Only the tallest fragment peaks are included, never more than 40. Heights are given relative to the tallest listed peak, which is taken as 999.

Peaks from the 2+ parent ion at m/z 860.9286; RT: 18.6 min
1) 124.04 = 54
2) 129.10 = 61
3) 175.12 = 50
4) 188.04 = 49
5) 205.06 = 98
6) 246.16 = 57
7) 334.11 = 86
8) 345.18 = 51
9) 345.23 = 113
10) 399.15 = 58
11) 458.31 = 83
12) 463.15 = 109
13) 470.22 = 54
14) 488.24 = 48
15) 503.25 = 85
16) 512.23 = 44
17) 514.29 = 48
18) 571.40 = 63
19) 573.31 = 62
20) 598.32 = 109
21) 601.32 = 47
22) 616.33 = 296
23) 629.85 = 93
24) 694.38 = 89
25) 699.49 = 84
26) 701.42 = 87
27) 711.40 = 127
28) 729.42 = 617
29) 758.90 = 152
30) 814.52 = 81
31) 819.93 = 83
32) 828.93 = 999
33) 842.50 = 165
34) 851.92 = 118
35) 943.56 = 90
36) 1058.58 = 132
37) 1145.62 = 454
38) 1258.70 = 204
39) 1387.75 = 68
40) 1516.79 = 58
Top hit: GM[+15.9949]EELSDEDKLIVAR
Probability correct: 0.99
Modifications: oxidation on M2
Chemical formula: C71H121N19O28S
Calculated mass: 1719.8349 Da
Error: +4.5 ppm
Matched intensity: 63%
Cleavages seen: 13 of 14
Termini: one end was not made by the enzyme
Order taken from the database: G1-M2
Fragment matches:
parent-CH4SO++: 828.93
y10: 1145.62
y11: 1258.70
y13++: 758.90
y9: 1058.58
parent-H2O++: 851.92
y3: 345.23
b4: 463.15
b2: 205.06
y11++: 629.85
y8: 943.56
y12++: 694.38
b3: 334.11
y6: 699.49
y4: 458.31
y7: 814.52
y12: 1387.75
y5: 571.40
y10++: 573.31
y13: 1516.79
b4-CH4SO: 399.15
y2: 246.16
y1: 175.12
b5-CH4SO: 512.23

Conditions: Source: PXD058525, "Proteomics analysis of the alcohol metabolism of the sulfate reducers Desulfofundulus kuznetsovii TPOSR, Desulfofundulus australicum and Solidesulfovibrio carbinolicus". The digesting enzyme was trypsin. Instrument: Orbitrap Exploris 480, HCD.